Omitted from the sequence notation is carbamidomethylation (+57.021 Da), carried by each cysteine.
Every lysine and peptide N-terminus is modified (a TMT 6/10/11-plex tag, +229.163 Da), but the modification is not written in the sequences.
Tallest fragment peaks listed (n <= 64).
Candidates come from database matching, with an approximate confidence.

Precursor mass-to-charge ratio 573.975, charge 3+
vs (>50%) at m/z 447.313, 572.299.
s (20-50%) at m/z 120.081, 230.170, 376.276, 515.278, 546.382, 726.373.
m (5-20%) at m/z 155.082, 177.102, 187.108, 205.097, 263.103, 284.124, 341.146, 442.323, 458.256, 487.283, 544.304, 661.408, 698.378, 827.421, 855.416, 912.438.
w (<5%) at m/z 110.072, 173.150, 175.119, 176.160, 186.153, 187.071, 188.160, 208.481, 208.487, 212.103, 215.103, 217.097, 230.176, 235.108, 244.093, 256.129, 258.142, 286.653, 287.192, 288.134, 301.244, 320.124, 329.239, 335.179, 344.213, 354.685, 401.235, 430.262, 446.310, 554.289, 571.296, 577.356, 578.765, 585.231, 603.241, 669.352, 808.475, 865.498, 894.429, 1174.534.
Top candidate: GGGGGGPGEGFDVAK 99%
Modifications: only the fixed ones
Calculated mass: 1718.8993 Da
Share of listed intensity explained: 91%
Protein match: Developmentally-regulated GTP-binding protein 1 (DRG1, Q9Y295)
Position in protein: 47-61
Species: Homo sapiens
Measured neutral mass: 1718.903 Da
Order not fixed by the main ion series: none
Peaks accounted for:
376.28  y1
447.31  y2
546.38  y3
661.41  y4
808.48  y5
865.50  y6
287.19  b1
344.21  b2
401.24  b3
458.26  b4
515.28  b5
572.30  b6
669.35  b7
726.37  b8
855.42  b9
912.44  b10
1174.53  b12
554.29  b6-H2O
894.43  b10-H2O
430.26  a4
487.28  a5
544.30  a6
698.38  a8
827.42  a9
155.08  GP internal
177.10  GF-CO internal
187.07  GE internal
187.11  DV-CO internal
205.10  GF internal
212.10  GGP internal
215.10  DV internal
235.11  FD-CO internal
244.09  GEG internal
263.10  FD internal
284.12  PGE internal
320.12  GFD internal
341.15  GPGE internal
603.24  PGEGFD internal
120.08  immonium F
230.17  intact tag

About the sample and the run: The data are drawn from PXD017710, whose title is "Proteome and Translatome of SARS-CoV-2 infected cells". In terms of species, the sample is from Homo sapiens. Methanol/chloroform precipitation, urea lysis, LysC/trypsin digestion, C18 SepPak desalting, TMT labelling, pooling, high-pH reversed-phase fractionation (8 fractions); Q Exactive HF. Sample conditions: run type: fraction series; material: cells; fraction: 3. Enzyme: trypsin. The instrument in this experiment was Q Exactive HF; ions were fragmented by HCD.